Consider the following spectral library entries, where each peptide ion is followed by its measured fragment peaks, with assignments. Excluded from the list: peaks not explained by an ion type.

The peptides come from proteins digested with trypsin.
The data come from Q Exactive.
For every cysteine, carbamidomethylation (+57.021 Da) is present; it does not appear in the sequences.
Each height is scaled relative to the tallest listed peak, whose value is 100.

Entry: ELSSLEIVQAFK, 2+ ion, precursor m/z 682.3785
102.056 | 12% (a1)
120.081 | 27% (F immonium)
129.102 | 13% (y1-H2O)
130.087 | 11% (y1-NH3)
147.113 | 20% (y1)
201.124 | 10% (int LS)
215.140 | 100% (a2)
225.124 | 21% (b2-H2O)
228.135 | 10% (int VQ)
243.134 | 37% (b2)
294.182 | 20% (y2)
312.156 | 19% (b3-H2O)
365.219 | 27% (y3)
399.188 | 13% (b4-H2O)
417.199 | 16% (b4)
475.268 | 10% (y4-H2O)
476.251 | 20% (y4-NH3)
493.278 | 27% (y4)
530.283 | 13% (b5)
592.347 | 44% (y5)
705.431 | 49% (y6)
816.466 | 16% (y7-H2O)
834.475 | 83% (y7)
947.559 | 28% (y8)
1034.593 | 24% (y9)
1121.622 | 46% (y10)
Est. probability: 99%

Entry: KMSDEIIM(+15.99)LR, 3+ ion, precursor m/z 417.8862
102.056 | 14% (E immonium)
175.119 | 32% (y1)
288.204 | 24% (y2)
332.109 | 7% (int SDE)
371.241 | 50% (y3-CH4SO)
435.240 | 55% (y3)
462.203 | 19% (b4)
484.325 | 100% (y4-CH4SO)
548.324 | 66% (y4)
573.236 | 8% (b5-H2O)
591.245 | 34% (b5)
597.409 | 11% (y5-CH4SO)
676.336 | 10% (a6)
704.328 | 18% (b6)
Est. probability: 99%

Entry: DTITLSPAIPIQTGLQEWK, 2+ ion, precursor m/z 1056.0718
169.097 | 27% (int PA)
183.148 | 8% (int IP-CO)
187.144 | 14% (int TI-CO)
189.086 | 8% (a2)
197.128 | 19% (int TI-H2O)
199.070 | 5% (b2-H2O)
211.143 | 6% (int IP)
215.139 | 23% (int TI)
217.081 | 25% (b2)
256.128 | 15% (int SPA)
282.180 | 7% (int PAI)
298.175 | 11% (int LSP)
302.170 | 9% (a3)
312.154 | 21% (b3-H2O)
330.165 | 11% (b3)
333.190 | 12% (y2)
339.202 | 16% (int PIQ)
413.201 | 55% (b4-H2O)
431.213 | 22% (b4)
526.288 | 14% (b5-H2O)
590.290 | 4% (y4)
610.352 | 10% (int PIQTGL)
613.316 | 4% (b6-H2O)
760.391 | 12% (y6)
861.438 | 19% (y7)
972.471 | 8% (y8-NH3)
989.494 | 13% (y8)
1199.639 | 100% (y10)
1312.722 | 6% (y11)
1480.813 | 36% (y13)
1567.823 | 4% (y14)
Est. probability: 99%

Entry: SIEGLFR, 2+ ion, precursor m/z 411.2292
102.055 | 2% (E immonium)
112.087 | 1% (R-NH3 immonium)
120.081 | 21% (F immonium)
158.092 | 5% (y1-NH3)
169.060 | 2% (int EG-H2O)
173.128 | 100% (a2)
175.118 | 15% (y1)
187.071 | 4% (int EG)
201.123 | 8% (b2)
300.154 | 4% (int IEG)
305.161 | 12% (y2-NH3)
322.187 | 4% (y2)
418.245 | 1% (y3-NH3)
492.291 | 26% (y4)
603.324 | 10% (y5-H2O)
621.334 | 53% (y5)
Est. probability: 95%